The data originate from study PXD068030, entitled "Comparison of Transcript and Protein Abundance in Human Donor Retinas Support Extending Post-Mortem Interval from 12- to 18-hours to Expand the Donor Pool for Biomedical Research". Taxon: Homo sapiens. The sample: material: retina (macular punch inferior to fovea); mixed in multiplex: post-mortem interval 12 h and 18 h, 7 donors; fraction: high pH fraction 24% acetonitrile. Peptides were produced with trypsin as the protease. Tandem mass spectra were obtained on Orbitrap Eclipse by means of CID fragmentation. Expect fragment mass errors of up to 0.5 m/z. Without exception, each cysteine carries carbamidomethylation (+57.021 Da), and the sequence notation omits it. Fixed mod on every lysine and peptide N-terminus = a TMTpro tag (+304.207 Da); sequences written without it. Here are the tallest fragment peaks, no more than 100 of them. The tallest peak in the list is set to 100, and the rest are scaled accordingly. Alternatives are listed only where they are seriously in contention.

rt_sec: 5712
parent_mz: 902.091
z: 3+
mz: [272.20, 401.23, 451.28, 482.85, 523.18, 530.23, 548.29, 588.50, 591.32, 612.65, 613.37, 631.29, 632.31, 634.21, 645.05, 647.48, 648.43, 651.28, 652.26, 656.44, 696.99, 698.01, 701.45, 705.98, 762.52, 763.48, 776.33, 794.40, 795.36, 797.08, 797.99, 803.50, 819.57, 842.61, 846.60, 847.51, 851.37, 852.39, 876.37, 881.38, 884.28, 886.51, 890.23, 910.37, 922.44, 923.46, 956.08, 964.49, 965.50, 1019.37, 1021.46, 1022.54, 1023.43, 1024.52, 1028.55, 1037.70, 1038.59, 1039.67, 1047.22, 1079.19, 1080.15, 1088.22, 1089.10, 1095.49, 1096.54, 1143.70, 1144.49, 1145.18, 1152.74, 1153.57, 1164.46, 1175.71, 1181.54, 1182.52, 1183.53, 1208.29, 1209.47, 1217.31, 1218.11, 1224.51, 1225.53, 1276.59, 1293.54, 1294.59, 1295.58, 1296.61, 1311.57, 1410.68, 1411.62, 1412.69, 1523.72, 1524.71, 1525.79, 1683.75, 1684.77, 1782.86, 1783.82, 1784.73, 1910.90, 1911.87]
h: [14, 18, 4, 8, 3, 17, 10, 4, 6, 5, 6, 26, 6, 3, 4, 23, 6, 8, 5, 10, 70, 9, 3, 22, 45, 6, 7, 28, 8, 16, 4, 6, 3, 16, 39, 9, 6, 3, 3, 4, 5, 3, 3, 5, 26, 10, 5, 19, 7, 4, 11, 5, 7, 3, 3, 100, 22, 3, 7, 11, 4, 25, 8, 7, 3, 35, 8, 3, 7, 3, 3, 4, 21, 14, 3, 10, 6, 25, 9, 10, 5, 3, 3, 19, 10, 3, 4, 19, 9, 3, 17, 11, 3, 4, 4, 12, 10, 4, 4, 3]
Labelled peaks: 272.20 y2 | 401.23 y3 | 530.23 y4 | 631.29 y5 | 794.40 y6 | 922.44 y7 | 1021.46 y8 | 1181.54 y9 | 1294.59 y10 | 851.37 b5 | 964.49 b6 | 482.85 b6++ | 1095.49 b7 | 548.29 b7++ | 1224.51 b8 | 1311.57 b9 | 656.44 b9++ | 1410.68 b10 | 705.98 b10++ | 1523.72 b11 | 762.52 b11++ | 1683.75 b12 | 842.61 b12++ | 1782.86 b13 | 1910.90 b14 | 956.08 b14++ | 1037.70 b15++ | 1088.22 b16++ | 1152.74 b17++ | 1217.31 b18++ | 776.33 y6-H2O | 1164.46 y9-NH3 | 1276.59 y10-H2O | 1293.54 b9-H2O | 696.99 b10-H2O++ | 1028.55 b15-H2O++ | 1079.19 b16-H2O++ | 1143.70 b17-H2O++ | 1208.29 b18-H2O++ | 632.31 y5 iso1 | 795.36 y6 iso1 | 852.39 b5 iso1 | 923.46 y7 iso1 | 965.50 b6 iso1 | 1022.54 y8 iso1 | 1096.54 b7 iso1 | 1182.52 y9 iso1 | 1225.53 b8 iso1 | 1295.58 y10 iso1 | 1411.62 b10 iso1 | 1524.71 b11 iso1 | 1684.77 b12 iso1 | 1783.82 b13 iso1 | 1911.87 b14 iso1
Rank 1: GDMDQIMESVLCVQYTEEPR - near certain
PTMs: only the fixed ones
Chemical formula: C107[13C]7H183N27[15N]2O40S3
Calculated monoisotopic mass: 2703.2515 Da
Explained intensity: 73%
Bonds covered: 14 of 19
Precursor neutral mass: 2703.251 Da
Order not fixed by the main ion series: G1-Q5, P19-R20